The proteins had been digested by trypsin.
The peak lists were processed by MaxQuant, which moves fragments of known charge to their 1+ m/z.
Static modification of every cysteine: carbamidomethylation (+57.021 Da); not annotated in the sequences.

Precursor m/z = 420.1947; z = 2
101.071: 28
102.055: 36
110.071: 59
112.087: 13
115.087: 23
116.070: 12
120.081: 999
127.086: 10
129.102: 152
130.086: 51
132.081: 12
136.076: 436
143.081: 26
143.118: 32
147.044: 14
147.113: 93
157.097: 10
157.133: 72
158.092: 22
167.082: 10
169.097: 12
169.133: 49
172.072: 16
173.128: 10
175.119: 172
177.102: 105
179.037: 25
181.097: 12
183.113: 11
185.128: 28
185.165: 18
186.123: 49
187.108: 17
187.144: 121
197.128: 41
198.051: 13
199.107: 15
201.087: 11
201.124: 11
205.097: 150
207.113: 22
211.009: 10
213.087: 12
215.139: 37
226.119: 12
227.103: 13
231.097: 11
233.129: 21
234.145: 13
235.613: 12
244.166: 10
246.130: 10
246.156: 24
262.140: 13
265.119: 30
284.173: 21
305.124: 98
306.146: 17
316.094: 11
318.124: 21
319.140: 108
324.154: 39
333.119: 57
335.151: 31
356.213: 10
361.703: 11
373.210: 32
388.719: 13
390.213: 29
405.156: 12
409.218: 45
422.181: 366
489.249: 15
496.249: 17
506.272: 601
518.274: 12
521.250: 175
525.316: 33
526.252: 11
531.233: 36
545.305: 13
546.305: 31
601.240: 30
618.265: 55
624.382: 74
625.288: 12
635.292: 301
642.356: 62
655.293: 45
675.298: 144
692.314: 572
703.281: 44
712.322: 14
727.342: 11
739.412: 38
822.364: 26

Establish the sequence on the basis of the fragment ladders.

The 2+ precursor at m/z 420.1947 corresponds to a neutral mass of 838.375 Da.

y ladder, starting at 19.018 for water plus a proton, read from the C-terminus:
y1 175.119: +156.101 = R
y2 335.151: +160.032 = C(+57.02)
y3 422.181: +87.030 = S
y4 521.250: +99.069 = V
y5 635.292: +114.042 = N
y6 692.314: +57.022 = G
MH+ - last y ion: 147.07 = F

b ladder (N-terminus first), start = proton (1.007):
b2 205.097: +204.090 = a mass that would fit F + G
b3 319.140: +114.043 = N

Matched peptide: FGNVSCR. Calculated mass: 838.376 Da.

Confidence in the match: high, 99%
Peak assignments: 112.087 -> R-NH3 immonium, 120.081 -> F immonium, 158.092 -> y1-NH3, 169.097 -> int VS-H2O, 172.072 -> int GN, 175.119 -> y1, 177.102 -> a2, 187.108 -> int VS, 205.097 -> b2, 318.124 -> y2-NH3, 319.140 -> b3, 335.151 -> y2, 405.156 -> y3-NH3, 422.181 -> y3, 521.250 -> y4, 618.265 -> y5-NH3, 635.292 -> y5, 692.314 -> y6